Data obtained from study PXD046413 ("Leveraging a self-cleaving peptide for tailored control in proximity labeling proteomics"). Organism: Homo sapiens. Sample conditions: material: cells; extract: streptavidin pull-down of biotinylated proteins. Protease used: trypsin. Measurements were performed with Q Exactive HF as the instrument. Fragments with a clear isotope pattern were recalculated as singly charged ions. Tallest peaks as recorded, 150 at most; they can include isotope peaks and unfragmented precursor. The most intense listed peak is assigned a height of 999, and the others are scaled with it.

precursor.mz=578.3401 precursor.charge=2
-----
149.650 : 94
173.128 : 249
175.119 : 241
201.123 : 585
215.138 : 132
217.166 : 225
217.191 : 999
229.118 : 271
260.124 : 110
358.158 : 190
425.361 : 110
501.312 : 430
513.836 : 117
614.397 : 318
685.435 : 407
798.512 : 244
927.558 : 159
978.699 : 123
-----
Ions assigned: y1 = 175.119; a2 = 201.123; b2 = 229.118; b3 = 358.158; y5 = 501.312; y6 = 614.397; y7 = 685.435; y8 = 798.512; y9 = 927.558
Candidate sequences:
- DLELAIGGVLR: 0.99
Mods: none
Theoretical neutral mass: 1154.6659 Da
Matched intensity: 57%
Protein match: Nuclear receptor coactivator 4 (NCOA4, Q13772)
Residues: 26-36
Organism: Homo sapiens
Neutral mass: 1154.666 Da
Order not fixed by the main ion series: D1-L2, G7-L10